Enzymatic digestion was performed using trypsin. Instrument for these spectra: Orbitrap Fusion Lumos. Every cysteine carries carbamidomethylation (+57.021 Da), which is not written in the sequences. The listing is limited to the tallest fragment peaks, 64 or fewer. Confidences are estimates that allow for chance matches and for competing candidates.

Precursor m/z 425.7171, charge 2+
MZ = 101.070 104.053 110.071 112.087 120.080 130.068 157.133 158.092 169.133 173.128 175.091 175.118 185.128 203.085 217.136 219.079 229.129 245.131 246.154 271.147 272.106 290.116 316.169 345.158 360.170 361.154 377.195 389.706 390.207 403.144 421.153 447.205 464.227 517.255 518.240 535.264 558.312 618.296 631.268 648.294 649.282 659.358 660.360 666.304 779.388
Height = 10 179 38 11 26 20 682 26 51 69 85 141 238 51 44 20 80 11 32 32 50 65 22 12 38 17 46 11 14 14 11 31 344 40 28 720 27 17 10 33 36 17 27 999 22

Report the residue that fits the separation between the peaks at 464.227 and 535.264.
The spacing of 71.037 matches alanine (A), whose residue mass is 71.037.

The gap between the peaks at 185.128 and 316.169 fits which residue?
For a gap of 131.041, the match is methionine (M), with residue mass 131.040.

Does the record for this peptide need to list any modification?
No, none.

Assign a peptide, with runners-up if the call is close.
#1 ALMASMAR, 0.99

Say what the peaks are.
- immonium M, 104.053
- immonium R-NH3, 112.087
- a2, 157.133
- y1-NH3, 158.092
- internal MA-CO, 175.091
- y1, 175.118
- b2, 185.128
- internal MA, 203.085
- internal LM-CO, 217.136
- internal SM, 219.079
- y2-NH3, 229.129
- internal LM, 245.131
- y2, 246.154
- internal MAS-H2O, 272.106
- internal MAS, 290.116
- b3, 316.169
- y3-NH3, 360.170
- internal ASMA, 361.154
- y3, 377.195
- internal MASM, 421.153
- y4-NH3, 447.205
- y4, 464.227
- y5-H2O, 517.255
- y5-NH3, 518.240
- y5, 535.264
- y6-H2O, 648.294
- y6-NH3, 649.282
- y6, 666.304
- y7, 779.388

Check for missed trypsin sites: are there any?
No.